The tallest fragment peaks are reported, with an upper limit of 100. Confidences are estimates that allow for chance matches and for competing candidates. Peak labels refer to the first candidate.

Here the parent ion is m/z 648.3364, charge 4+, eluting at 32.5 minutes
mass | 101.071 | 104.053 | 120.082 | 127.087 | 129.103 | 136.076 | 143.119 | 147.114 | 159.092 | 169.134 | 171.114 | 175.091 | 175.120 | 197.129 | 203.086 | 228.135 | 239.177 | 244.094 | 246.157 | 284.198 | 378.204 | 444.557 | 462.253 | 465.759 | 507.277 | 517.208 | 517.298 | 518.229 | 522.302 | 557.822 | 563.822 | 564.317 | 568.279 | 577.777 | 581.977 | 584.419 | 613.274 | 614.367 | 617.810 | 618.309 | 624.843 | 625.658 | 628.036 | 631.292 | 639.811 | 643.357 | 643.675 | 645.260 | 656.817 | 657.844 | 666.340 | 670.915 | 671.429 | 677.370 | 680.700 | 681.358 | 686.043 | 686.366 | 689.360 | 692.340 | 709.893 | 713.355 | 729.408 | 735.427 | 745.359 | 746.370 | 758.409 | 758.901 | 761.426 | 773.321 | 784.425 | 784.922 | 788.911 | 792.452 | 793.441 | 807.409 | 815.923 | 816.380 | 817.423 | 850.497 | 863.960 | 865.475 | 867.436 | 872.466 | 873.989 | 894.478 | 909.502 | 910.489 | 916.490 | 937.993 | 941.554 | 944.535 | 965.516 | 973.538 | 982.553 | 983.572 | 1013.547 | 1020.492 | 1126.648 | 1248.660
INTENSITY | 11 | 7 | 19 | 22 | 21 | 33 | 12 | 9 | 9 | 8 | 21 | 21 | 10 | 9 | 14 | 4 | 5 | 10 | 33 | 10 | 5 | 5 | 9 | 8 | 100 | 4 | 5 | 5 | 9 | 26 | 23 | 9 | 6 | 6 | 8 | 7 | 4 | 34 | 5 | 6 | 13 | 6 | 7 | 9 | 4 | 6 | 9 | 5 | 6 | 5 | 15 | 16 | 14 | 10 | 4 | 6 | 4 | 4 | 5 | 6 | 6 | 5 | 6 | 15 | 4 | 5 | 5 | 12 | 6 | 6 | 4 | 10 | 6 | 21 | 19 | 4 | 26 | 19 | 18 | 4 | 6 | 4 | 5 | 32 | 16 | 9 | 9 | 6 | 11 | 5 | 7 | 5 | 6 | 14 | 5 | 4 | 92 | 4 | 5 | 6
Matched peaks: y1 +R 175.120; y2 +A 246.157; y8²⁺ 465.759; y9²⁺ +L 522.302; y10²⁺ +A 557.822; y11²⁺ +L 614.367; y12²⁺ +L 670.915; y13²⁺ +E 735.427; y14²⁺ +N 792.452; y15²⁺ +Y 873.989; y16²⁺ +A 909.502; y17²⁺ +Q 973.538; y20³⁺ +QAQ 758.409; b2 +AM 203.086; b5 +DQA 517.208; b6 +Q 645.260; b7 +Q 773.321; y15-NH3²⁺ 865.475; a2 175.091; Q immonium 101.071; M immonium 104.053; Y immonium 136.076
Candidates, best first:
1. AMDQAQQAYNELLALGVKREDAR	99%
Modified residues: none
Precursor error: +7.5 ppm
Matched intensity: 27%
Neutral mass: 2589.316 Da
Residues whose order the peaks leave open: A1-M2, Q4-A5, G16-D21

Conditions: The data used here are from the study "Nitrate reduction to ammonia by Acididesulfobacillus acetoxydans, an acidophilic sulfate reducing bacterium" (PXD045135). This sample is of Acididesulfobacillus acetoxydans origin. Conditions of this sample: strain: DSM 29876; material: cells; medium: anoxic basal medium with glycerol and yeast extract; time: mid-exponential phase; treatment: nitrate as electron acceptor (20 mM nitrate). Protease used: trypsin. Acquisition: HCD on Orbitrap Exploris 480.